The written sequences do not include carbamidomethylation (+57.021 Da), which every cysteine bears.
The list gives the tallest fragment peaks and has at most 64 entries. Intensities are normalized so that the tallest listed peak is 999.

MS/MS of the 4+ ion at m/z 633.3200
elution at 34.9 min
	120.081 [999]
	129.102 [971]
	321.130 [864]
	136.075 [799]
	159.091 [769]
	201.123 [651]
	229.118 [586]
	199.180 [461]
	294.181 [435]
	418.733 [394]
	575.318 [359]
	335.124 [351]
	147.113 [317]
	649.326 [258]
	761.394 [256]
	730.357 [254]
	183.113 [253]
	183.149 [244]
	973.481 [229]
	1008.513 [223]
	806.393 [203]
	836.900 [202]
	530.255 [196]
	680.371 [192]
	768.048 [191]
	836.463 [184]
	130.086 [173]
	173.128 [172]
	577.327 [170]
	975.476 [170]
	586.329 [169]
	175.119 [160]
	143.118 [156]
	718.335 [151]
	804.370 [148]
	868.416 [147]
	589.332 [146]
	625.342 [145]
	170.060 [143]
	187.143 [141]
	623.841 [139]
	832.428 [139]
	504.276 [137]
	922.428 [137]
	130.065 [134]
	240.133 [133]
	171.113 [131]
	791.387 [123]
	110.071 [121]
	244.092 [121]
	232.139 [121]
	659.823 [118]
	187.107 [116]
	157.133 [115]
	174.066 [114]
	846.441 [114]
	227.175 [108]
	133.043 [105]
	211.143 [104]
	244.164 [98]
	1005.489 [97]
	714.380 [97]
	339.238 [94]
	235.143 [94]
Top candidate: IDLGGEPIKSSDYFGN(deam)GRVTEFK (confidence 99%)
Elemental formula: C113H172N28O38 | Theoretical neutral mass: 2529.2387 Da | Intensity explained: 47% | Backbone bonds with an ion: 11 of 22 | Measured neutral mass: 2529.251 Da | Stretches of unproven order: G4-E6, P7-I8, S10-D12, Y13-F14, G15-N16, G17-E21
Fragment annotation: 147.113 [y(1)]; 294.181 [y(2)]; 836.463 [y(7)]; 418.733 [y(7)^2+]; 1008.513 [y(9)]; 659.823 [y(11)^2+]; 804.370 [y(14)^2+]; 868.416 [y(15)^2+]; 973.481 [y(17)^2+]; 649.326 [y(17)^3+]; 730.357 [y(20)^3+]; 768.048 [y(21)^3+]; 806.393 [y(22)^3+]; 229.118 [b(2)]; 129.102 [y(1)-18]; 130.086 [y(1)-17]; 201.123 [a(2)]; 244.092 [int GGE]; 339.238 [int PIK]; 120.081 [immonium F]; 136.075 [immonium Y]

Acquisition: Sample: Homo sapiens. The sample: material: urine; clinical group: healthy; extract: protein fraction (ultrafiltration retentate, digested); fraction: fraction 6; method: LC-MS/MS, Q Exactive. Fragmentation was done with HCD.